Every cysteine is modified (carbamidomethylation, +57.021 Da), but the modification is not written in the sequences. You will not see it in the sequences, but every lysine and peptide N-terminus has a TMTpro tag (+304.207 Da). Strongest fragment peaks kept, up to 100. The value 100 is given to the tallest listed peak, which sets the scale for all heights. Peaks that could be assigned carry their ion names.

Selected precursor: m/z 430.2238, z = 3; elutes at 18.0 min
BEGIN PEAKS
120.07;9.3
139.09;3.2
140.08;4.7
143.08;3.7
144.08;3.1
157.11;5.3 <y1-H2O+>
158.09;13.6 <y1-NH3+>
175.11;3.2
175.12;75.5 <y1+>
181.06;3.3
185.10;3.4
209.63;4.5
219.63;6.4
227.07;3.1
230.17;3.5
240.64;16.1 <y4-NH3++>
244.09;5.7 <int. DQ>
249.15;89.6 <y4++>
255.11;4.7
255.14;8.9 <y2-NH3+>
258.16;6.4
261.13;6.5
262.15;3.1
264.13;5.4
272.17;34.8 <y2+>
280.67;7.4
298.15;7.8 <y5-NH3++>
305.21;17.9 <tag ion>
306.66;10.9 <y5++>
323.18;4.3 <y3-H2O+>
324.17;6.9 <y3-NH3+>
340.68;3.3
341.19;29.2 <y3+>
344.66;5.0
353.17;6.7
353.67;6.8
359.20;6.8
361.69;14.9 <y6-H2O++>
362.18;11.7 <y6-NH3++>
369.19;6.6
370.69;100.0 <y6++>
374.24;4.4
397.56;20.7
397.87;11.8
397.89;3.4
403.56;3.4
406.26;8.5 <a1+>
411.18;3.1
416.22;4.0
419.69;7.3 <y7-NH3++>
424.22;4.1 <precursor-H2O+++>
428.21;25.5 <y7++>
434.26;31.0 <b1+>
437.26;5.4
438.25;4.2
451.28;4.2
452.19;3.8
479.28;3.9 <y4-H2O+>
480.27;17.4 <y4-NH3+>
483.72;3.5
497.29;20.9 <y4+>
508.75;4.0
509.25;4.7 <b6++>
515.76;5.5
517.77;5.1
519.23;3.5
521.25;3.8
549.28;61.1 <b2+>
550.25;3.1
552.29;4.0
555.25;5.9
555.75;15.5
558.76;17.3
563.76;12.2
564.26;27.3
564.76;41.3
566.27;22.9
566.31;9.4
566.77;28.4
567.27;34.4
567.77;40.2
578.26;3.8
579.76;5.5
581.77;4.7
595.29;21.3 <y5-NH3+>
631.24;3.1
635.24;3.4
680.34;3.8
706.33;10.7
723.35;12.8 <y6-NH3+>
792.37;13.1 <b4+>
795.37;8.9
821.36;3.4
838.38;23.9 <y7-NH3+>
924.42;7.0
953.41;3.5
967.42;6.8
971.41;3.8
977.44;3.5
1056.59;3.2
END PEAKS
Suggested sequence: EDQDRS[Dehydrated]PR (confidence 90%)
Molecular formula: C46[13C]7H86N16[15N]2O19; Bond coverage: 7 of 7; Taxon: Homo sapiens; Observed mass: 1287.650 Da

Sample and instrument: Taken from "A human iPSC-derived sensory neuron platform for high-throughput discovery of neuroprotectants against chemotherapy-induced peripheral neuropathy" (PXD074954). Species of origin: Homo sapiens. The study builds a human iPSC-derived sensory neuron model of paclitaxel-induced axon degeneration and screens kinase inhibitors for neuroprotection, identifying STE20 kinases (MAP4K4, MINK1, TNIK) as targets. This dataset holds the 24 high-pH reversed-phase fractions of one TMTpro 18plex phosphoproteome multiplex, in which the compared conditions are mixed within each run. Peptides were produced with trypsin as the protease. Fragmentation was carried out by HCD, with Orbitrap Ascend as the instrument.